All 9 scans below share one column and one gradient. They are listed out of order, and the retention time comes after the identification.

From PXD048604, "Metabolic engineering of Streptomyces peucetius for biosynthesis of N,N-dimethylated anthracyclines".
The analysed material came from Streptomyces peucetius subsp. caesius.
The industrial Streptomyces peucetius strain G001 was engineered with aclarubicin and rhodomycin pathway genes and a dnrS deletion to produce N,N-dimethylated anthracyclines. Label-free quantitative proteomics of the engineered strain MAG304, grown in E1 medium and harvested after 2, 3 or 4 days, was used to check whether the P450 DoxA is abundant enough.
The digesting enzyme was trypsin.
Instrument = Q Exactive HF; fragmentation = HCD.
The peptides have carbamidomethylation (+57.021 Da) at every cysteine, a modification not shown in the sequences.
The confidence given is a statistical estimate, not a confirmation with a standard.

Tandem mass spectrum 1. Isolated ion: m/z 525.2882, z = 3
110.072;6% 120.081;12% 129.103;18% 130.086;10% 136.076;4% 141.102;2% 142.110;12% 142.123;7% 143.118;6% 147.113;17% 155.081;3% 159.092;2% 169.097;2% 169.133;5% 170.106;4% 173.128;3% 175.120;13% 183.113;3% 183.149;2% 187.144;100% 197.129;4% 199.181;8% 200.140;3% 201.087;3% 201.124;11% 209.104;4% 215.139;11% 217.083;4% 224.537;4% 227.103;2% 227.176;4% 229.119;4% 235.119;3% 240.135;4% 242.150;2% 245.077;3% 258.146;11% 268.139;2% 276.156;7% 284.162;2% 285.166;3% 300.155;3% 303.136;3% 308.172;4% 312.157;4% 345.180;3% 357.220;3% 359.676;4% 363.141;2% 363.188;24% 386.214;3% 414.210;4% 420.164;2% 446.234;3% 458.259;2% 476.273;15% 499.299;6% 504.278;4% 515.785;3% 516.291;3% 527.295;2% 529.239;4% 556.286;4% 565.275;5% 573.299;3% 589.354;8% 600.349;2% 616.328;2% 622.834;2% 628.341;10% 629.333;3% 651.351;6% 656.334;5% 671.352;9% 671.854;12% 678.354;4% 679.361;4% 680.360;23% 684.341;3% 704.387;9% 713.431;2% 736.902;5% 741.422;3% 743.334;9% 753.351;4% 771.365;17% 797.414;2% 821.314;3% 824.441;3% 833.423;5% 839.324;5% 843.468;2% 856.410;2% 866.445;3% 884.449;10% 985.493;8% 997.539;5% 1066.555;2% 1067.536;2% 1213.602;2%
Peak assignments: 147.11: y1, 276.16: y2, 363.19: y3, 476.27: y4, 589.35: y5, 704.39: y6, 833.42: y7, 616.33: y10^2, 680.36: y11^2, 736.90: y12^2, 215.14: b2, 499.30: b4, 628.34: b5, 741.42: b6, 985.49: b8, 129.10: y1-H2O, 130.09: y1-NH3, 258.15: y2-H2O, 345.18: y3-H2O, 458.26: y4-H2O, 671.35: y11-H2O^2, 671.85: y11-NH3^2, 197.13: b2-H2O, 187.14: a2, 600.35: a5, 713.43: a6, 173.13: internal-LS-CO, 183.11: internal-LS-H2O, 199.18: internal-IL-CO, 201.12: internal-LS, 217.08: internal-SE, 227.18: internal-IL, 229.12: internal-DI, 242.15: internal-IQ, 245.08: internal-ED, 285.17: internal-QR, 414.21: internal-QRE, 527.30: internal-IQRE
Top candidate: TIQREIEDILSEK, probability 99%
RT: 56.4 min

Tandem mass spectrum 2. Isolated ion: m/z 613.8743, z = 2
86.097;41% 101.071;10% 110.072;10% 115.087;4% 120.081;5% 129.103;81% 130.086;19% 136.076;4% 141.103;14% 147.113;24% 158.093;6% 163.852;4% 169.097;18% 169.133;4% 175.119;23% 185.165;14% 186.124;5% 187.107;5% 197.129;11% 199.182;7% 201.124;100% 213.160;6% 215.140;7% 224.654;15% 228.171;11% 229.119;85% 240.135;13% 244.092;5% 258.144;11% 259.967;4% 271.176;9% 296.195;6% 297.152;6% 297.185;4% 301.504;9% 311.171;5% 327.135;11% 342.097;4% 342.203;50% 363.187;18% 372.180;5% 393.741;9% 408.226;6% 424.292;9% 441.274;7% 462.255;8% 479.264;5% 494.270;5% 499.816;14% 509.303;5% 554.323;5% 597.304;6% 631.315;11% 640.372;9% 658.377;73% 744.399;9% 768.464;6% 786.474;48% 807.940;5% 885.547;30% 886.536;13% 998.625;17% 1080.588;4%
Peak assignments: 147.11: y1, 363.19: y3, 462.26: y4, 658.38: y6, 786.47: y7, 393.74: y7^2, 885.55: y8, 998.63: y9, 499.82: y9^2, 229.12: b2, 342.20: b3, 441.27: b4, 129.10: y1-H2O, 130.09: y1-NH3, 258.14: y2-H2O, 640.37: y6-H2O, 768.46: y7-H2O, 201.12: a2, 169.10: internal-VS-H2O, 169.13: internal-PV-CO, 185.17: internal-LV-CO, 187.11: internal-VS, 197.13: internal-PV, 213.16: internal-LV, 228.17: internal-VK, 296.20: internal-PVV, 424.29: internal-VKPV, 86.10: immonium L/I
Top candidate: DILVKPVVSEK, probability 99%
RT: 34.9 min

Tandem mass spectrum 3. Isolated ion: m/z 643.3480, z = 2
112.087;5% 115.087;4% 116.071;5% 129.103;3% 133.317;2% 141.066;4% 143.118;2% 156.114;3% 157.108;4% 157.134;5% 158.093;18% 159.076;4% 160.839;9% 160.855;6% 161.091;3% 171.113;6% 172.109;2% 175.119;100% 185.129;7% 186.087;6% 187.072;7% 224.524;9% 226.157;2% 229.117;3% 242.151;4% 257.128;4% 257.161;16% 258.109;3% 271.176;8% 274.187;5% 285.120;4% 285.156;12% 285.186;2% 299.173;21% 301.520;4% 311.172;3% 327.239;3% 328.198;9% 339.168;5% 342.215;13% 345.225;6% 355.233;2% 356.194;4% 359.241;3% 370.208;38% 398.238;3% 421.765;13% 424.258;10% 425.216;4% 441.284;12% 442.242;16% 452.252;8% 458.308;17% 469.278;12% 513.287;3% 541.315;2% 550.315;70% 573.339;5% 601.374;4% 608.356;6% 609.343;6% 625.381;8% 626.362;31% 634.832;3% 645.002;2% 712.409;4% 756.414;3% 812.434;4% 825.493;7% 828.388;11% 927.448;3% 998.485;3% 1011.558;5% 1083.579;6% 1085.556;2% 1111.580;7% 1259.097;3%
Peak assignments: 175.12: y1, 359.24: y3, 458.31: y4, 573.34: y5, 421.77: y7^2, 550.32: y10^2, 187.07: b2, 258.11: b3, 828.39: b8, 927.45: b9, 998.49: b10, 1111.58: b11, 157.11: y1-H2O, 158.09: y1-NH3, 271.18: y2-NH3, 342.22: y3-NH3, 441.28: y4-NH3, 712.41: y6-NH3, 825.49: y7-NH3, 1011.56: y9-NH3, 541.32: y10-H2O^2, 159.08: a2, 1083.58: a11, 634.83: p-NH3^2, 143.12: internal-VA-CO, 157.13: internal-AL-CO, 171.11: internal-VA, 185.13: internal-AL, 442.24: internal-RDVA, 112.09: immonium R-NH3
Top candidate: ADAGELRDVALR, probability 99%
RT: 33.5 min

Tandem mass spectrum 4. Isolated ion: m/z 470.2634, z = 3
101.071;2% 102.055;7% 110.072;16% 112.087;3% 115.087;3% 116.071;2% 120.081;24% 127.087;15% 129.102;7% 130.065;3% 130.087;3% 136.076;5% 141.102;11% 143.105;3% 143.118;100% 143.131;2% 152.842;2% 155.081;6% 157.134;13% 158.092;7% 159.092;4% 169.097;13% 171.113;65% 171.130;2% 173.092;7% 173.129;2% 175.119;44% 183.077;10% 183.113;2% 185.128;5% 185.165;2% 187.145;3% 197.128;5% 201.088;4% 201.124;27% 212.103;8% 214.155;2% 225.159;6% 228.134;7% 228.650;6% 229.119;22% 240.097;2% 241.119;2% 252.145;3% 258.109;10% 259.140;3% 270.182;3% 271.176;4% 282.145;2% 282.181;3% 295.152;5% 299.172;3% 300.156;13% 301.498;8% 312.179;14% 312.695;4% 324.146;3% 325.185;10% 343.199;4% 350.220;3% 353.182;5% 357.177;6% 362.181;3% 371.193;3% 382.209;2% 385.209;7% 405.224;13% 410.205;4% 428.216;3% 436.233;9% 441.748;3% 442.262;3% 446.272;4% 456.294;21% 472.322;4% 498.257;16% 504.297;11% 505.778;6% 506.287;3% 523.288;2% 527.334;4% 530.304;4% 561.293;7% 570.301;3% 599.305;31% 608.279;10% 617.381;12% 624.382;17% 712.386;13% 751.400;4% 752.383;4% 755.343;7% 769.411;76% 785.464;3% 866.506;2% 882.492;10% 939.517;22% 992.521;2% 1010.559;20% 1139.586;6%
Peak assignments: 175.12: y1, 312.18: y2, 498.26: y3, 599.31: y4, 300.16: y4^2, 712.39: y5, 769.41: y6, 385.21: y6^2, 882.49: y7, 441.75: y7^2, 939.52: y8, 1010.56: y9, 505.78: y9^2, 1139.59: y10, 570.30: y10^2, 171.11: b2, 270.18: b3, 158.09: y1-NH3, 295.15: y2-NH3, 241.12: y3-NH3^2, 751.40: y6-H2O, 752.38: y6-NH3, 561.29: y10-H2O^2, 143.12: a2, 173.09: internal-EA-CO, 183.08: internal-EA-H2O, 201.09: internal-EA, 201.12: internal-VE-CO, 228.13: internal-GIG, 229.12: internal-VE, 240.10: internal-EAG-H2O, 258.11: internal-EAG, 299.17: internal-AGIG, 324.15: internal-WH, 357.18: internal-VEAG, 371.19: internal-AVEA, 102.06: immonium E, 110.07: immonium H, 112.09: immonium R-NH3, 159.09: immonium W
Top candidate: VAVEAGIGLTWHR, probability 99%
RT: 44.7 min

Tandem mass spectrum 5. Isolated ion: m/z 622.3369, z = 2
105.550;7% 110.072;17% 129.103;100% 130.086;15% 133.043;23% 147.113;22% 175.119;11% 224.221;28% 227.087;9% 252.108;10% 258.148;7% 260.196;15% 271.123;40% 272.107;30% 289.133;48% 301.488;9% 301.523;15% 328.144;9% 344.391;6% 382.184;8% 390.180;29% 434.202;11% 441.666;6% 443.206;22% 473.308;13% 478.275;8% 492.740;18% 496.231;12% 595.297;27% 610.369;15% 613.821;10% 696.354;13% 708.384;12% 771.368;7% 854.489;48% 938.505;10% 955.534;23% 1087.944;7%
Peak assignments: 147.11: y1, 260.20: y2, 473.31: y4, 610.37: y5, 854.49: y7, 955.53: y8, 478.28: y8^2, 289.13: b2, 390.18: b3, 771.37: b6, 443.21: b7^2, 492.74: b8^2, 129.10: y1-H2O, 130.09: y1-NH3, 938.51: y8-NH3, 271.12: b2-H2O, 272.11: b2-NH3, 434.20: b7-H2O^2, 133.04: a1, 613.82: p-NH3^2, 252.11: internal-HN, 496.23: internal-PFHN, 595.30: internal-PFHNV, 708.38: internal-PFHNVI, 110.07: immonium H
Top candidate: CKTPFHNVIK, probability 99%
RT: 25.8 min

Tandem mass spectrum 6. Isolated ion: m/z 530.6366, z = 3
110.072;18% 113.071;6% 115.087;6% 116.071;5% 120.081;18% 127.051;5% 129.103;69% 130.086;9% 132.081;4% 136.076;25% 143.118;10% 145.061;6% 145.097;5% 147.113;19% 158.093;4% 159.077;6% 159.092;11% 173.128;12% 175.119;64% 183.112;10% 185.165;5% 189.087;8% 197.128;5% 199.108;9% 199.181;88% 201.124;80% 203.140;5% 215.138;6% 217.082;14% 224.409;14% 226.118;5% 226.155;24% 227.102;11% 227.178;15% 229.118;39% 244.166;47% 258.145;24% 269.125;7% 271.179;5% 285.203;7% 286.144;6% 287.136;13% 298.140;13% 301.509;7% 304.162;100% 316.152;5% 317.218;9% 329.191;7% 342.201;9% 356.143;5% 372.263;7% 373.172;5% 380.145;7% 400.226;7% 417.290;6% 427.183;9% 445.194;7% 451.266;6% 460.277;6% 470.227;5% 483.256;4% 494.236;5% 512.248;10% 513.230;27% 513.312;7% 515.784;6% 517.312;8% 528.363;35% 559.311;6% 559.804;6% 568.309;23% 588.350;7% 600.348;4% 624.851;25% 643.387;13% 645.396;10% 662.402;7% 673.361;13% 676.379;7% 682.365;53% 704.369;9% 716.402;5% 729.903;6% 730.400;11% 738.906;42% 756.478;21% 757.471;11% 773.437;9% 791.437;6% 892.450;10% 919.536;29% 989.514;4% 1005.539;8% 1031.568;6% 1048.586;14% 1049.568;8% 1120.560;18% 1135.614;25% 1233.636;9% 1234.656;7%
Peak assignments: 147.11: y1, 244.17: y2, 372.26: y3, 528.36: y4, 643.39: y5, 756.48: y6, 919.54: y7, 460.28: y7^2, 1048.59: y8, 1135.61: y9, 568.31: y9^2, 624.85: y10^2, 682.37: y11^2, 738.91: y12^2, 227.18: b2, 342.20: b3, 129.10: y1-H2O, 130.09: y1-NH3, 226.16: y2-H2O, 451.27: y7-H2O^2, 1031.57: y8-NH3, 515.78: y8-H2O^2, 559.31: y9-H2O^2, 559.80: y9-NH3^2, 673.36: y11-H2O^2, 729.90: y12-H2O^2, 730.40: y12-NH3^2, 199.18: a2, 298.14: internal-DLS-H2O, 316.15: internal-DLS, 380.15: internal-SEY, 445.19: internal-DLSE, 513.31: internal-LDRK, 136.08: immonium Y
Top candidate: ILDLSEYLDRKPK, probability 99%
RT: 47.4 min

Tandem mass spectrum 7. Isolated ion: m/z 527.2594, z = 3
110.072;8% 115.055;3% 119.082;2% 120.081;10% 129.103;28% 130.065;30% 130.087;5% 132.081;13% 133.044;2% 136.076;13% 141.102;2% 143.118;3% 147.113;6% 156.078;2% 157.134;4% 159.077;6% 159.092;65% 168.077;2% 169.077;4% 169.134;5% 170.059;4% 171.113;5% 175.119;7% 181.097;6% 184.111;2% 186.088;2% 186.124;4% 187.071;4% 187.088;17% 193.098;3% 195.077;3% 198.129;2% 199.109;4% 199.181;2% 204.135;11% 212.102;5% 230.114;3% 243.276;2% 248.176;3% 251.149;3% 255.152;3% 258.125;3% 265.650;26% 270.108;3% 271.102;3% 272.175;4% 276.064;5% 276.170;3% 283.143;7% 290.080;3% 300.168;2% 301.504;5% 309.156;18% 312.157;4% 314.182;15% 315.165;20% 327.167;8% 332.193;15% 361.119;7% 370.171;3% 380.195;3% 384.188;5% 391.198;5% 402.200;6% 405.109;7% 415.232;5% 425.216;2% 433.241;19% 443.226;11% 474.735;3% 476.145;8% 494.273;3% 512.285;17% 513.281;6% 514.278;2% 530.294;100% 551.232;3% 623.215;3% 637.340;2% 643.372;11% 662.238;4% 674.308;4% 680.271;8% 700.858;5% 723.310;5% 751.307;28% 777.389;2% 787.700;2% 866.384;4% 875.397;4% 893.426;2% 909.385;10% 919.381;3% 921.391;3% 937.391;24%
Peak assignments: 147.11: y1, 204.14: y2, 332.19: y3, 433.24: y4, 530.29: y5, 265.65: y5^2, 643.37: y6, 415.23: y7^2, 276.17: b2, 391.20: b3, 551.23: b4, 680.27: b5, 751.31: b6, 937.39: b7, 129.10: y1-H2O, 130.09: y1-NH3, 186.12: y2-H2O, 314.18: y3-H2O, 315.17: y3-NH3, 512.29: y5-H2O, 919.38: b7-H2O, 248.18: a2, 723.31: a6, 171.11: internal-PT-CO, 181.10: internal-PT-H2O, 186.09: internal-QG, 199.11: internal-PT, 212.10: internal-TQ-H2O, 230.11: internal-TQ, 258.13: internal-AW, 272.18: internal-WI-CO, 276.06: internal-DC, 290.08: internal-CE, 300.17: internal-WI, 309.16: internal-PTQ-H2O, 327.17: internal-PTQ, 361.12: internal-CEA, 384.19: internal-PTQG, 405.11: internal-DCE, 476.15: internal-DCEA, 120.08: immonium F, 133.04: immonium C(cam), 159.09: immonium W
Top candidate: KFDCEAWIPTQGK, probability 99%
RT: 40.4 min

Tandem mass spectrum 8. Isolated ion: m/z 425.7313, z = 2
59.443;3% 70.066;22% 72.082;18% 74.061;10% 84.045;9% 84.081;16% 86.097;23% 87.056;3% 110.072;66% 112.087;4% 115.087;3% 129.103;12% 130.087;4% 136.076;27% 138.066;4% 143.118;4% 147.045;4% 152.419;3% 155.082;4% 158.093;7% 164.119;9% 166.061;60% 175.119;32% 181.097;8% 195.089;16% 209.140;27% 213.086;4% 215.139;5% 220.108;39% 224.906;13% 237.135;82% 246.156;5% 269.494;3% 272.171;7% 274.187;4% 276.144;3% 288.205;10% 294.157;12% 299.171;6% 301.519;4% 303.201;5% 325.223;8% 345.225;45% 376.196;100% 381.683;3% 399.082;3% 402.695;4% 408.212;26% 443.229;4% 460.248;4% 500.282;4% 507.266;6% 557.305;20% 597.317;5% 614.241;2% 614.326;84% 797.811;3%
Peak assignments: 175.12: y1, 288.21: y2, 345.23: y3, 460.25: y4, 557.31: y5, 614.33: y6, 376.20: y7^2, 237.14: b2, 294.16: b3, 158.09: y1-NH3, 443.23: y4-NH3, 276.14: b3-H2O, 209.14: a2, 155.08: internal-GP, 195.09: internal-HG, 213.09: internal-PD, 70.07: immonium P, 72.08: immonium V, 86.10: immonium L/I, 110.07: immonium H, 112.09: immonium R-NH3
Top candidate: VHGPDGLR, probability 99%
RT: 19.9 min

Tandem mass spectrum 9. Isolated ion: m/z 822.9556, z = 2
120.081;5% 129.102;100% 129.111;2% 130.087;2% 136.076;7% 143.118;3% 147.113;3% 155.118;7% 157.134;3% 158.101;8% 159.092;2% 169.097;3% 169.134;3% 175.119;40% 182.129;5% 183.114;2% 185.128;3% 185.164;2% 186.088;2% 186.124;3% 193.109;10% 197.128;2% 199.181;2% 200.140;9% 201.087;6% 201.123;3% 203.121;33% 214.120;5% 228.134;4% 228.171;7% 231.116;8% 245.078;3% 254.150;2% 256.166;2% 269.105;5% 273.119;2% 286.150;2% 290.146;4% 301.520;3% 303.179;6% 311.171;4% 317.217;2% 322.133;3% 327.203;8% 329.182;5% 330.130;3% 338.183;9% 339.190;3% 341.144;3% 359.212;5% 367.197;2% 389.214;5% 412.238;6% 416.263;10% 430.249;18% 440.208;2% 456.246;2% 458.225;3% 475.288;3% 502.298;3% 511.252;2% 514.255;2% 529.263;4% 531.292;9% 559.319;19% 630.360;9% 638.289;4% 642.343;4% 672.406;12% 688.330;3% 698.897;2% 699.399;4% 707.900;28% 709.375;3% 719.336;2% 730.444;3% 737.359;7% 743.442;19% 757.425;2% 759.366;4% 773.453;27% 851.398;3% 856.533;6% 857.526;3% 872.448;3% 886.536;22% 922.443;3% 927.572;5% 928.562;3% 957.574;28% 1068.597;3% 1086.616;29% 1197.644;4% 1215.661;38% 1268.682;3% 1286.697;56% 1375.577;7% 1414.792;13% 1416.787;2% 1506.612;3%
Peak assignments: 175.12: y1, 290.15: y2, 389.21: y3, 502.30: y4, 559.32: y5, 672.41: y6, 773.45: y7, 886.54: y8, 957.57: y9, 1086.62: y10, 1215.66: y11, 1286.70: y12, 1414.79: y13, 707.90: y13^2, 231.12: b2, 359.21: b3, 430.25: b4, 688.33: b6, 759.37: b7, 872.45: b8, 273.12: y2-NH3, 1197.64: y11-H2O, 1268.68: y12-H2O, 698.90: y13-H2O^2, 412.24: b4-H2O, 203.12: a2, 157.13: internal-AL-CO, 185.13: internal-AL, 200.14: internal-KA, 201.09: internal-AE, 228.17: internal-VK, 311.17: internal-KAE-H2O, 329.18: internal-KAE, 330.13: internal-AEE, 458.23: internal-KAEE
Top candidate: MVKAEEALTLGLVDR, probability 99%
RT: 49.6 min